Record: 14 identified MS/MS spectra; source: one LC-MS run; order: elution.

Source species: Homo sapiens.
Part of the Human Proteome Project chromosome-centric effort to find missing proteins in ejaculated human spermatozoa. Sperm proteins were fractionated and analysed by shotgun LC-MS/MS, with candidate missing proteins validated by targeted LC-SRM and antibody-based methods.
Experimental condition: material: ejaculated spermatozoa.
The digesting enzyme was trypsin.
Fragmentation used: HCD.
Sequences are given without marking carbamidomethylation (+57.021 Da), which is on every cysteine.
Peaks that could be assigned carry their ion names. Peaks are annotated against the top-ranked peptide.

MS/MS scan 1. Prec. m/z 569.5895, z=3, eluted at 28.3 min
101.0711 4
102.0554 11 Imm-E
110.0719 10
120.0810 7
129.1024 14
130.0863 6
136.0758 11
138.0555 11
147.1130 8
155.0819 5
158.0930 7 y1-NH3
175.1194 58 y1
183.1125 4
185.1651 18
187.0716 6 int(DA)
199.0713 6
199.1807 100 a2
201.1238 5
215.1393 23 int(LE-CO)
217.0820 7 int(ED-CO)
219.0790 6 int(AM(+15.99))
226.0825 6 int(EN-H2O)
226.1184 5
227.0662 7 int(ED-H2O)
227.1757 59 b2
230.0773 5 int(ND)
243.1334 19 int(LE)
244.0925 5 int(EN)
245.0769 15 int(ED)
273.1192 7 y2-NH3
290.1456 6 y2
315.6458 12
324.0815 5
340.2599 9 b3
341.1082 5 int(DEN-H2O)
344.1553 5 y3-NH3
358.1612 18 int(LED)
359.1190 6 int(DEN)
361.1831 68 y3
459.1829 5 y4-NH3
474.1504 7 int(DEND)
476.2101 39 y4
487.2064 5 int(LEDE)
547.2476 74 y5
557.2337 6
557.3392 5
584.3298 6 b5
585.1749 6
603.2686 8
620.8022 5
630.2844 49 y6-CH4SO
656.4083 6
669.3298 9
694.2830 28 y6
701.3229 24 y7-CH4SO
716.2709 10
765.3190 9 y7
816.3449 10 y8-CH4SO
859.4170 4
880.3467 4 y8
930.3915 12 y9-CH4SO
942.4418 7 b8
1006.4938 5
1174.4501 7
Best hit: IILEDENDAM(+15.99)ADADR
Conf.: very strong, 99%
Could also be: none close
Modified residues: oxidation on M10
From protein: Protein MENT (MENT, Q9BUN1)
Protein's organism: Homo sapiens
Order not shown by the fragments: E4-D5, E6-N7

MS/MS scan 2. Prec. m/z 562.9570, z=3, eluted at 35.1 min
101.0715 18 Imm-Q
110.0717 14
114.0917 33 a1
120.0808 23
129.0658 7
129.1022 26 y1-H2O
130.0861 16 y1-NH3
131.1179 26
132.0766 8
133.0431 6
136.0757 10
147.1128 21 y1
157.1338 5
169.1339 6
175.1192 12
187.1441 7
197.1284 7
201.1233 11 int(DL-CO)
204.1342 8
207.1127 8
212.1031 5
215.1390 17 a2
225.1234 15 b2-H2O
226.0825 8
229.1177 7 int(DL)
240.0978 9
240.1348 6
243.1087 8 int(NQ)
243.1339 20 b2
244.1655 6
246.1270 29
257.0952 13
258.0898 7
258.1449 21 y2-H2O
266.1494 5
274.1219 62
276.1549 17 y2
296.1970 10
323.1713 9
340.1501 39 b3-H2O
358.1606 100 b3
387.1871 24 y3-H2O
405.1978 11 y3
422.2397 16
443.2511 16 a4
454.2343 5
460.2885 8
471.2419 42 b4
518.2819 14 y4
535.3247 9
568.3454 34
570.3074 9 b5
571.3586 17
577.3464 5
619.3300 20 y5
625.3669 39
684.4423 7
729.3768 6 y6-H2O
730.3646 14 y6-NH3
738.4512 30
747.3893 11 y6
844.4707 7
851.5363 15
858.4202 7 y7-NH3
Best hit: (+42.01)-VTDLVNQQQTLEEK
Conf.: very strong, 99%
Could also be: none close
Modified residues: acetylation on the N-terminus
From protein: Outer dense fiber protein 2 (ODF2, Q5BJF6)
Protein's organism: Homo sapiens
Order not shown by the fragments: V1-T2, N6-Q8

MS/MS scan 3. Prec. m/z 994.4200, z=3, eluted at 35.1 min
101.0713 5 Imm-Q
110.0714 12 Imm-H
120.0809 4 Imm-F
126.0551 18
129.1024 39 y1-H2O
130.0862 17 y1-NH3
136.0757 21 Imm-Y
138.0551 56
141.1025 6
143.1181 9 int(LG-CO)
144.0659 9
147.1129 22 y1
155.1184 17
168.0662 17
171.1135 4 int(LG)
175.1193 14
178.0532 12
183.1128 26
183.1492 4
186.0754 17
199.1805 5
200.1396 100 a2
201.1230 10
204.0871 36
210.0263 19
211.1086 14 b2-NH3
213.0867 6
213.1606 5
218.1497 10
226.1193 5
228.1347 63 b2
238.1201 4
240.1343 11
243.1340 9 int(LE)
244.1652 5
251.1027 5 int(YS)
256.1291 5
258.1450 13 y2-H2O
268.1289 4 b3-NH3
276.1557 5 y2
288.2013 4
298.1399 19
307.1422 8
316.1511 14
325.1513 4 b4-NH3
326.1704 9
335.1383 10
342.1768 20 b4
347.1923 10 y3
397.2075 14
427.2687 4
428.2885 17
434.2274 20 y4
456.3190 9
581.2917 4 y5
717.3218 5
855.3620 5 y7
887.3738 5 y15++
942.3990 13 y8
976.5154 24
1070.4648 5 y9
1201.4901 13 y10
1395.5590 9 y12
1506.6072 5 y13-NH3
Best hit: NLGGLETEDDYSYQGHMQSCNFSAEK picked at isotope +1
Conf.: strong, 90%
Could also be: none close
Modified residues: only the fixed ones
From protein: Cathepsin F (CTSF, Q9UBX1)
Protein's organism: Homo sapiens
Order not shown by the fragments: N1-L2, L5-Y11, S12-Q14, G15-H16, C20-N21

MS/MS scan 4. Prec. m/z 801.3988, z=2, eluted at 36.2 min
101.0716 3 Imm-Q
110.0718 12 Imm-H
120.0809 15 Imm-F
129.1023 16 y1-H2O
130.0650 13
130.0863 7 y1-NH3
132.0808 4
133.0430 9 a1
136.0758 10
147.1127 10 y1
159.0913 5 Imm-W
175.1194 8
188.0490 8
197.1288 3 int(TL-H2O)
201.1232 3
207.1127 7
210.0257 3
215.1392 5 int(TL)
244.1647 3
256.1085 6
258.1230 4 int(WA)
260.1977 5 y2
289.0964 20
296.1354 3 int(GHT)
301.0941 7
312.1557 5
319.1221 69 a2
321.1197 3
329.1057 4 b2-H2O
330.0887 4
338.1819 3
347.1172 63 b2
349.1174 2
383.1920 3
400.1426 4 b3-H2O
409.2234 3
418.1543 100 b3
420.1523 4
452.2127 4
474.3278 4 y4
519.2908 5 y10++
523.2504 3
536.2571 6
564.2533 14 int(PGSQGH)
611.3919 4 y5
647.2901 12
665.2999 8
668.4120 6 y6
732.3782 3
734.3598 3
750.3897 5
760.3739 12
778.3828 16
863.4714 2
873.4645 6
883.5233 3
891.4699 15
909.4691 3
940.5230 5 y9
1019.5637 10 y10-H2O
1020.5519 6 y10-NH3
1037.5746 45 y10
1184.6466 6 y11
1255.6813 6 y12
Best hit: CWAFPGSQGHTLIK
Conf.: very strong, 99%
Could also be: none close
Modified residues: only the fixed ones
From protein: SUN domain-containing protein 3 (SUN3, Q8TAQ9)
Protein's organism: Homo sapiens
Order not shown by the fragments: C1-W2, G6-Q8, T11-L12

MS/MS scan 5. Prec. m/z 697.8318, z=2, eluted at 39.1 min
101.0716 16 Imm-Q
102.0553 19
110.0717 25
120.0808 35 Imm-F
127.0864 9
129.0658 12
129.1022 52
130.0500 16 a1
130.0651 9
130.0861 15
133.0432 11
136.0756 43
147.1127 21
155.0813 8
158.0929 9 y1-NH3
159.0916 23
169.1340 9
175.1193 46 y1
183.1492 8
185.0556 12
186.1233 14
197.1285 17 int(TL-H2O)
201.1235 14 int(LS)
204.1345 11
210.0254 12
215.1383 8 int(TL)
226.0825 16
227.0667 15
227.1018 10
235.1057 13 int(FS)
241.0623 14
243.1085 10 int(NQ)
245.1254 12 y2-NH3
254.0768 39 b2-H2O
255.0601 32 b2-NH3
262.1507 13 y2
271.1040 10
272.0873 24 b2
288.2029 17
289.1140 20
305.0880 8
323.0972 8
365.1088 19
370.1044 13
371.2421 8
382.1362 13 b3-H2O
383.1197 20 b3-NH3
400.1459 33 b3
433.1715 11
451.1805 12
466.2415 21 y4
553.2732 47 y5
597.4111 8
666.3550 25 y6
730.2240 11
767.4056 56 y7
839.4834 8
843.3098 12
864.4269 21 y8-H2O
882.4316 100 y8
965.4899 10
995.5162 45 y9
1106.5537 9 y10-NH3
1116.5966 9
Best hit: (+42.01)-DNQIDTLSGFSR
Conf.: very strong, 99%
Could also be: none close
Modified residues: acetylation on the N-terminus
From protein: Leucine-rich repeat-containing protein 23 (LRRC23, Q53EV4)
Protein's organism: Homo sapiens
Order not shown by the fragments: D1-N2, G9-F10

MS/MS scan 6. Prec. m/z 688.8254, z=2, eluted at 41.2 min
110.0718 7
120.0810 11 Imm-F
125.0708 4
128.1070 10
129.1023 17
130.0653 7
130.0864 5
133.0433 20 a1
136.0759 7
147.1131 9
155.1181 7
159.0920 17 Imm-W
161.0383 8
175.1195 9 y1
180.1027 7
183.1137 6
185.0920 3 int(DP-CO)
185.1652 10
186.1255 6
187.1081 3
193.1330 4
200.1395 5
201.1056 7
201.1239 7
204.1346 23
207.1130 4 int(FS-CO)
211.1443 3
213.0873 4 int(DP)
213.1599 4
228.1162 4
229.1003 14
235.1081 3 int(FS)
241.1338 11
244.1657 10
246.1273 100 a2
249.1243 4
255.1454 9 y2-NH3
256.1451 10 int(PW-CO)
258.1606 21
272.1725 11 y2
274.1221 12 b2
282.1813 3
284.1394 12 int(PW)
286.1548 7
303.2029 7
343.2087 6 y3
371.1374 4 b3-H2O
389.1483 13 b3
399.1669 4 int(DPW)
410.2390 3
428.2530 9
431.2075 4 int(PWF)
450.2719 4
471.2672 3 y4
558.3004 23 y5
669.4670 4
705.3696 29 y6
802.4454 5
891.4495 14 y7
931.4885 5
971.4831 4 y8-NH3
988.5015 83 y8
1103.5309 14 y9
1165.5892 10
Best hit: CIDPWFSQAPR
Conf.: very strong, 99%
Could also be: none close
Modified residues: only the fixed ones
From protein: E3 ubiquitin-protein ligase ZNRF4 (ZNRF4, Q8WWF5)
Protein's organism: Homo sapiens
Order not shown by the fragments: C1-I2

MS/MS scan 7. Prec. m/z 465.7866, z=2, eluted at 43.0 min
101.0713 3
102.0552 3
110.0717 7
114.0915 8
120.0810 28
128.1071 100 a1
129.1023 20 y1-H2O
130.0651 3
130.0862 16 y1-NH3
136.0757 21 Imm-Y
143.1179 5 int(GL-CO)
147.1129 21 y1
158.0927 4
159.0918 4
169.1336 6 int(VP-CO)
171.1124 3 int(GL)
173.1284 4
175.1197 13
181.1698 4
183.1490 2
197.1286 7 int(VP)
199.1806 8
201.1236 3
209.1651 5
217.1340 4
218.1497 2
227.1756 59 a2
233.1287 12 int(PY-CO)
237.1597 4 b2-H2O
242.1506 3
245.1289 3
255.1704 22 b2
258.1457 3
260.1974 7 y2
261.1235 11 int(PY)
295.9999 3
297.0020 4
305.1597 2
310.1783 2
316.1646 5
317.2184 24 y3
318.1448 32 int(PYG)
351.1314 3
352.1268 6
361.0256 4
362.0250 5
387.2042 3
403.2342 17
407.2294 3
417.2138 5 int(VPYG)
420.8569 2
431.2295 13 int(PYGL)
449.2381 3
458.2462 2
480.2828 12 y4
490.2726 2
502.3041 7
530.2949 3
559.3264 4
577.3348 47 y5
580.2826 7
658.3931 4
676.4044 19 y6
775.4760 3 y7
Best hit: (+42.01)-LVVPYGLK
Conf.: very strong, 99%
Could also be: none close
Modified residues: acetylation on the N-terminus
From protein: Calcium-binding tyrosine phosphorylation-regulated protein (CABYR, O75952)
Protein's organism: Homo sapiens
Order not shown by the fragments: none

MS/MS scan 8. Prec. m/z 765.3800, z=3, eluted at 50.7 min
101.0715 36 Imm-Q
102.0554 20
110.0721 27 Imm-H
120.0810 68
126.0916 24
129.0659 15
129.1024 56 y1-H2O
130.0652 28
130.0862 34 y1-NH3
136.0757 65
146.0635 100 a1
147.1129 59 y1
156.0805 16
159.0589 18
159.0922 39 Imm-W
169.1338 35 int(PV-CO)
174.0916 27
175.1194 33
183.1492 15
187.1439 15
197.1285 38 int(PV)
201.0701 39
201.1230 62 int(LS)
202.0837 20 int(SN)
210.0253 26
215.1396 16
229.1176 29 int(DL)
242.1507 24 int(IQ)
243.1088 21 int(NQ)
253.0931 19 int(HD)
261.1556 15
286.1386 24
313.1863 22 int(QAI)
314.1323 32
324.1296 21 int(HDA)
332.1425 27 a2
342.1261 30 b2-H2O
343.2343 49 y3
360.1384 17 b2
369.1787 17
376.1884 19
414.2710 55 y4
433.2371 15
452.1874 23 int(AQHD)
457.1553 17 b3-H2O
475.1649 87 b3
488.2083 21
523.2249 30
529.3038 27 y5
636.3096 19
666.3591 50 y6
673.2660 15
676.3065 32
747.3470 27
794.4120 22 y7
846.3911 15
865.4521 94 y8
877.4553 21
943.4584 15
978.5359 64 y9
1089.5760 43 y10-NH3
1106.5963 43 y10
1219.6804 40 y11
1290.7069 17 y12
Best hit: (+42.01)-MWDLSSNQAIQIAQHDAPVK
Conf.: very strong, 99%
Could also be: none close
Modified residues: acetylation on the N-terminus
From protein: mRNA export factor RAE1 (RAE1, P78406)
Protein's organism: Homo sapiens
Order not shown by the fragments: M1-W2, L4-Q8, P18-V19

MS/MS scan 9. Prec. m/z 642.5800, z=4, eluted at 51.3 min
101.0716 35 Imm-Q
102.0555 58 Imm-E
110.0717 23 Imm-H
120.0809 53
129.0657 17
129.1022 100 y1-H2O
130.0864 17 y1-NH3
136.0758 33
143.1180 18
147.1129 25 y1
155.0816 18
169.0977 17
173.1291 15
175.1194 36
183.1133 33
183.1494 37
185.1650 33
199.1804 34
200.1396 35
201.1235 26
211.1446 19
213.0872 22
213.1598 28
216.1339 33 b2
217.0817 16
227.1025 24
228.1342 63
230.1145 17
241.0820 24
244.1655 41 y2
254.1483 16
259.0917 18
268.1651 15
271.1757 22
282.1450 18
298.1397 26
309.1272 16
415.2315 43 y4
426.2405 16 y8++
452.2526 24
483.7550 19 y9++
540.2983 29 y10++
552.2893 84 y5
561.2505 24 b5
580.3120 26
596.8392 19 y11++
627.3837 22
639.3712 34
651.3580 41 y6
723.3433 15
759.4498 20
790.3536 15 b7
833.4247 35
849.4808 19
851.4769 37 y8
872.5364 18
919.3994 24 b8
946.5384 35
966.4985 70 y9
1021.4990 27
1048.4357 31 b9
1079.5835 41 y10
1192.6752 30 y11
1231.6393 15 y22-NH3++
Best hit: SKSEETQEEVQVLLDSLVHGNPK picked at isotope +1
Conf.: strong, 90%
Could also be: none close
Modified residues: none
From protein: Armadillo-like helical domain containing protein 1 (ARMH1, Q6PIY5)
Protein's organism: Homo sapiens
Order not shown by the fragments: S1-K2, S3-E5, T6-Q7, V10-V12, S16-L17, G20-N21

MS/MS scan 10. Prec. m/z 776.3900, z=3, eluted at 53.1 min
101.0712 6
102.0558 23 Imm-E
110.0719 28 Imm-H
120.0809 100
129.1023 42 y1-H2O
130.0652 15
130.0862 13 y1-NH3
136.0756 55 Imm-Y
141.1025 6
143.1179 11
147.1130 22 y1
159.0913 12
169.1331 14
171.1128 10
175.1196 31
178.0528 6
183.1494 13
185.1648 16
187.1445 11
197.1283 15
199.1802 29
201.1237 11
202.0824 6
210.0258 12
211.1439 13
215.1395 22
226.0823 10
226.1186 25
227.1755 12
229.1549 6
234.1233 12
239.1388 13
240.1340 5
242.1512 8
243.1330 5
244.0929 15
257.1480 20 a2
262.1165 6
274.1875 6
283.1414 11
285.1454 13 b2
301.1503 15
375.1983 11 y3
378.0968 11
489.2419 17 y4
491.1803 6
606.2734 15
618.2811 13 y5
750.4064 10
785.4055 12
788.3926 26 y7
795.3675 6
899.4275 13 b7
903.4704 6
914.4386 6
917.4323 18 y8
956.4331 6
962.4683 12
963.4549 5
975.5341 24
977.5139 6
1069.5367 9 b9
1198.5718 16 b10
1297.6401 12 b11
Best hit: (+42.01)-ELYLSHNGIEVIEGLENNNK
Conf.: very strong, 99%
Could also be: none close
Modified residues: acetylation on the N-terminus
From protein: Protein phosphatase 1 regulatory subunit 7 (PPP1R7, Q15435)
Protein's organism: Homo sapiens
Order not shown by the fragments: E1-L2, Y3-N7, G8-I9, G14-L15

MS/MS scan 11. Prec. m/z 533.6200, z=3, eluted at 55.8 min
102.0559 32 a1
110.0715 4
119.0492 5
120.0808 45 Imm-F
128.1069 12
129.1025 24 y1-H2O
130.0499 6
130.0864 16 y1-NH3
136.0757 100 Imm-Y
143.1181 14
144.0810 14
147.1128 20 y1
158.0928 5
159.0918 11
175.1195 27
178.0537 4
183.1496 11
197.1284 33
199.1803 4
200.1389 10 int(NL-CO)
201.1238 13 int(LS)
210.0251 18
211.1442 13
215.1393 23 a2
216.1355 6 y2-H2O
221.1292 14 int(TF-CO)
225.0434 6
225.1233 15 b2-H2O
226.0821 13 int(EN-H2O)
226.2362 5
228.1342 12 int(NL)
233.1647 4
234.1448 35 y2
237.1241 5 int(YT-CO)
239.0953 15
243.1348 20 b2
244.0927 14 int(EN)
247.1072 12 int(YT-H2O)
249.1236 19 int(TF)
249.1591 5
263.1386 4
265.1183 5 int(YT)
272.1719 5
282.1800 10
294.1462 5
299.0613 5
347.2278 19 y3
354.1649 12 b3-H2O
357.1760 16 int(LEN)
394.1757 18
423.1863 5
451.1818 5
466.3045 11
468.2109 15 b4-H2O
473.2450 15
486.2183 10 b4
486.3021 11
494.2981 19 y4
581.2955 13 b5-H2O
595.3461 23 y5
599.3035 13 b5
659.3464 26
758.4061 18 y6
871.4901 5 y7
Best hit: ELENLEIYTFLSK
Conf.: strong, 90%
Could also be: none close
Modified residues: none
From protein: Putative protein SPATA31J1 (SPATA31J1, A6NFR6)
Protein's organism: Homo sapiens
Order not shown by the fragments: E1-L2, E3-N4

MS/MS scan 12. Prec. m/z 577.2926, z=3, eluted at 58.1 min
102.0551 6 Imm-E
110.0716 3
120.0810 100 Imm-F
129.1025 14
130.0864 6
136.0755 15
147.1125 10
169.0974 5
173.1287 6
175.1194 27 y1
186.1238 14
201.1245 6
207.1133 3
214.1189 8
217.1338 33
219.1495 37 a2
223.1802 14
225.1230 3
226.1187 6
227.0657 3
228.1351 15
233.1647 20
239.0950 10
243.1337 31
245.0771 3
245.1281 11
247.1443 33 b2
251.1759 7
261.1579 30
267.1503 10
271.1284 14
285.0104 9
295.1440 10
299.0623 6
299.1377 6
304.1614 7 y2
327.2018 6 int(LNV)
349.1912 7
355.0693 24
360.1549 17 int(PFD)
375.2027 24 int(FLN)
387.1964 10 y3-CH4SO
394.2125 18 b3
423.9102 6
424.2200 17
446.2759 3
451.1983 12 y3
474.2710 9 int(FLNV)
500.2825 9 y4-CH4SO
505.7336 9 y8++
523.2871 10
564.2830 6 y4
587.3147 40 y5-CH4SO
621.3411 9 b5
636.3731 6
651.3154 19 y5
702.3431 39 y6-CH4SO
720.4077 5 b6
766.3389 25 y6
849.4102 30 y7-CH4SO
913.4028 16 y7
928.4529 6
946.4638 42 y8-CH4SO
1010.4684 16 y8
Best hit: VFFLNVPFDSIM(+15.99)ER
Conf.: very strong, 99%
Could also be: none close
Modified residues: oxidation on M12
From protein: Adenylate kinase 8 (AK8, Q96MA6)
Protein's organism: Homo sapiens
Order not shown by the fragments: V1-F2, L4-N5

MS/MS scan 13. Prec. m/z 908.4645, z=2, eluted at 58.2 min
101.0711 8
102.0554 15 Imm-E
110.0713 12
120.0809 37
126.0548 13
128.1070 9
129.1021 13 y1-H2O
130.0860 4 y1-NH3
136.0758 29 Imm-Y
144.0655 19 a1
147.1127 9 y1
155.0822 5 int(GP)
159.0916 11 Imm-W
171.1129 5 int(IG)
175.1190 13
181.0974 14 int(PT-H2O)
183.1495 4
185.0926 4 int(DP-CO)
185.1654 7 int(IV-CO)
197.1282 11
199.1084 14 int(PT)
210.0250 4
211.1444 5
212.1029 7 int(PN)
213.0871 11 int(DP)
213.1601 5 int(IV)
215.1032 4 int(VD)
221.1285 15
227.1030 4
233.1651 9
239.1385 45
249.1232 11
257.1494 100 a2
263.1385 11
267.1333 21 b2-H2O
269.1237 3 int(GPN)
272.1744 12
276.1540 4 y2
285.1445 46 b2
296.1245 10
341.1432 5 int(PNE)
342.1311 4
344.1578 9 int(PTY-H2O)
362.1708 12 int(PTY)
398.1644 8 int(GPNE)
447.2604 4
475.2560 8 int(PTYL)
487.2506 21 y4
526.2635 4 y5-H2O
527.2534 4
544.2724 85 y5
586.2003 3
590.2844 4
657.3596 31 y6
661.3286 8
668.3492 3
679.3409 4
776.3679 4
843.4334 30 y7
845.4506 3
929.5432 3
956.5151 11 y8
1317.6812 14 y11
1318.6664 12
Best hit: (+42.01)-EIVDPTYLWIGPNEK
Conf.: very strong, 99%
Could also be: none close
Modified residues: acetylation on the N-terminus
From protein: Zona pellucida-binding protein 2 (ZPBP2, Q6X784)
Protein's organism: Homo sapiens
Order not shown by the fragments: E1-I2, V3-D4, P5-Y7, P12-N13

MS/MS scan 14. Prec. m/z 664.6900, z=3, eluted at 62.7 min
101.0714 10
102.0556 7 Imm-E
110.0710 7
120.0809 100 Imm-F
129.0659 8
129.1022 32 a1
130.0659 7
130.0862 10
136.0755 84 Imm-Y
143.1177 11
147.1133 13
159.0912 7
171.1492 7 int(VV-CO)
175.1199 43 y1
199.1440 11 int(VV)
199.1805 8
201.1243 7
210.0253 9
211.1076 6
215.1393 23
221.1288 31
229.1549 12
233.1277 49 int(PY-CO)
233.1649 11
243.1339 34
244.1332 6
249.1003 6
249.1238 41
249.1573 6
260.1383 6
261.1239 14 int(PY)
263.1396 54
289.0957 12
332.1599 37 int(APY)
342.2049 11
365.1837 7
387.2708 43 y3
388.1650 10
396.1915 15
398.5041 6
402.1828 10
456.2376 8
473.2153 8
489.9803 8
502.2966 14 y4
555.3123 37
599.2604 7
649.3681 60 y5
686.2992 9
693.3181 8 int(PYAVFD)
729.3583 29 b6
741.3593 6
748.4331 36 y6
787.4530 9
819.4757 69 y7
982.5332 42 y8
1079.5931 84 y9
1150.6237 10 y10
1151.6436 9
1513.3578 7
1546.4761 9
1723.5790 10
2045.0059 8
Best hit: (+43.01)-IEVVNMLAPYAVFDIVR
Conf.: very strong, 99%
Could also be: none close
Modified residues: carbamylation on the N-terminus
From protein: Erlin-1 (ERLIN1, O75477)
Protein's organism: Homo sapiens
Order not shown by the fragments: I1-M6, I15-V16